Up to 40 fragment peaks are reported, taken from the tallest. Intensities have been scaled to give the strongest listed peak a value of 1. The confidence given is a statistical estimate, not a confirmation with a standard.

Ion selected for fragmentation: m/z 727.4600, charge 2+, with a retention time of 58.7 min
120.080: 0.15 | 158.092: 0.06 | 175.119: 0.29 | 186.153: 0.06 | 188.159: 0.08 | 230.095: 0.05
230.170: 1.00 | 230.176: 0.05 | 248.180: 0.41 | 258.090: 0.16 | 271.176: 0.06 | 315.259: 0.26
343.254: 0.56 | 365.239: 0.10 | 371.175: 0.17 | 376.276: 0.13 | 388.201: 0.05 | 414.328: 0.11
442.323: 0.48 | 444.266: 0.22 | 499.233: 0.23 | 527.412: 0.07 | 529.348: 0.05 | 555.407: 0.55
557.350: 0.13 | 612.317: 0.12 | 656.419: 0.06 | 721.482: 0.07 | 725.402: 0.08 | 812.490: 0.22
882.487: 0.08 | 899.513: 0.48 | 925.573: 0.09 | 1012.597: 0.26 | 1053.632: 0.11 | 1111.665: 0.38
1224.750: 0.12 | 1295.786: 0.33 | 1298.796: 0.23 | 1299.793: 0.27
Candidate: (tmt)-LVLPC(cam)LQLLR (firm, 99%)
Theoretical neutral mass: 1452.9053 Da; Share of listed intensity explained: 71%; Cleavages seen: 7 of 9; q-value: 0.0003; Protein: Cytosolic carboxypeptidase 1 (Agtpbp1, A6KAI4); Residues: 175-184; Measured neutral mass: 1452.905 Da
Fragment assignments: 175.119 = y1 | 529.348 = y4 | 899.513 = y7 | 1012.597 = y8 | 1111.665 = y9 | 343.254 = b1 | 442.323 = b2 | 555.407 = b3 | 812.490 = b5 | 925.573 = b6 | 1053.632 = b7 | 158.092 = y1-NH3 | 271.176 = y2-NH3 | 882.487 = y7-NH3 | 315.259 = a1 | 414.328 = a2 | 527.412 = a3 | 230.095 = internal PC(cam)-CO | 258.090 = internal PC(cam) | 371.175 = internal LPC(cam) | 499.233 = internal PC(cam)LQ | 612.317 = internal PC(cam)LQL | 725.402 = internal PC(cam)LQLL | 230.170 = tag ion

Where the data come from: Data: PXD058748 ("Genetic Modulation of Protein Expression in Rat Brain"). Taxon: Rattus norvegicus. Sample conditions: material: whole brain. Digestion: trypsin. Fragmentation was carried out by HCD, with Orbitrap Fusion as the instrument.